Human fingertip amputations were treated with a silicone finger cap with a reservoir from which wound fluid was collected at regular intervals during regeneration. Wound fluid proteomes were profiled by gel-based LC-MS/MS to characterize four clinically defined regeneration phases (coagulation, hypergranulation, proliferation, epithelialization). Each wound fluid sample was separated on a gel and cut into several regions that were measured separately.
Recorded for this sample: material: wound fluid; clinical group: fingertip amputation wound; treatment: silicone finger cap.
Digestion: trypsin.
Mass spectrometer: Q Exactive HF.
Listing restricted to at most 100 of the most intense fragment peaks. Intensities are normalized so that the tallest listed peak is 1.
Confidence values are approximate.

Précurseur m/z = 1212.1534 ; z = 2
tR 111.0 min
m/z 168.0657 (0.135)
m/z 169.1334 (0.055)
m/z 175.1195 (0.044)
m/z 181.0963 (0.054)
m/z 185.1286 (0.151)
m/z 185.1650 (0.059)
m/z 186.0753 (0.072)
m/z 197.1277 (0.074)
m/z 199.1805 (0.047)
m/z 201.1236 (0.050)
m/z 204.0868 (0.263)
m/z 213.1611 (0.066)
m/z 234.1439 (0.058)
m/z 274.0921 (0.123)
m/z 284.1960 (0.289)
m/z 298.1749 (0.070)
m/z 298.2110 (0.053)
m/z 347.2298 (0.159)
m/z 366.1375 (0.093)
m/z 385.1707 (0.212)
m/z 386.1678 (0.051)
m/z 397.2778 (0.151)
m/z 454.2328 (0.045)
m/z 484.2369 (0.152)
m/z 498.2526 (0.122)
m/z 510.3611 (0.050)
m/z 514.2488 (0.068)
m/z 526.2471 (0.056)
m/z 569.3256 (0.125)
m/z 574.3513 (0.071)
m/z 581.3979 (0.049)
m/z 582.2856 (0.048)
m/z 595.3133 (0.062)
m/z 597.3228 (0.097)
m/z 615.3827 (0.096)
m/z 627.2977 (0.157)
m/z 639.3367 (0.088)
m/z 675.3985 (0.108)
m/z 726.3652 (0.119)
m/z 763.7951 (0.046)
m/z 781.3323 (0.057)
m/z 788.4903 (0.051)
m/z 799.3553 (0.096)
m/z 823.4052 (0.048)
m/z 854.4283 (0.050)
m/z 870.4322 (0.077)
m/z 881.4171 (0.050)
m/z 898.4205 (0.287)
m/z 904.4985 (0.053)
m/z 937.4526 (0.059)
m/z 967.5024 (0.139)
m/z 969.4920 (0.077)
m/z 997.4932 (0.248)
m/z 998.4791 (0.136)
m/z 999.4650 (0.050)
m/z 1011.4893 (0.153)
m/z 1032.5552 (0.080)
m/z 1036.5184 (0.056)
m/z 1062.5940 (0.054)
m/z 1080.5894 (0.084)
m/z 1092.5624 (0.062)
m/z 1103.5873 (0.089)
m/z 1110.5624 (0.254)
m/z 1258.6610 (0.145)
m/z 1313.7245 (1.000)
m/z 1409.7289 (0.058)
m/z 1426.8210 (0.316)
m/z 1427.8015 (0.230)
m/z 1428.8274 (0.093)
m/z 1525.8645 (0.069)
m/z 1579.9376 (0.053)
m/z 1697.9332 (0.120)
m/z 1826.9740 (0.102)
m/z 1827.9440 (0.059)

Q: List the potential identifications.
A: {"VPTADLED[Carbamidomethyl]VLPLAEDITNILSK": "strong, 90%"}

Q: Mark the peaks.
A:
a(2)	169.1334
int LA	185.1286
int VL-CO	185.1650
b(2)	197.1277
int LS	201.1236
int VL	213.1611
y(2)	234.1439
b(3)	298.1749
y(3)	347.2298
int PTAD	385.1707
b(5)	484.2369
int PTADL	498.2526
int LED[Carbamidomethyl]V	514.2488
int PLAED	526.2471
a(6)	569.3256
y(5)	574.3513
b(6)	597.3228
int PTADLE	627.2977
int PLAEDI	639.3367
y(6)	675.3985
b(7)	726.3652
y(7)	788.4903
b(8)	898.4205
a(9)	969.4920
b(9)	997.4932
y(9)	1032.5552
b(10)-H2O	1092.5624
y(10)	1103.5873
b(10)	1110.5624
y(12)	1313.7245
y(13)	1426.8210
y(14)	1525.8645
y(15)	1697.9332
y(16)	1826.9740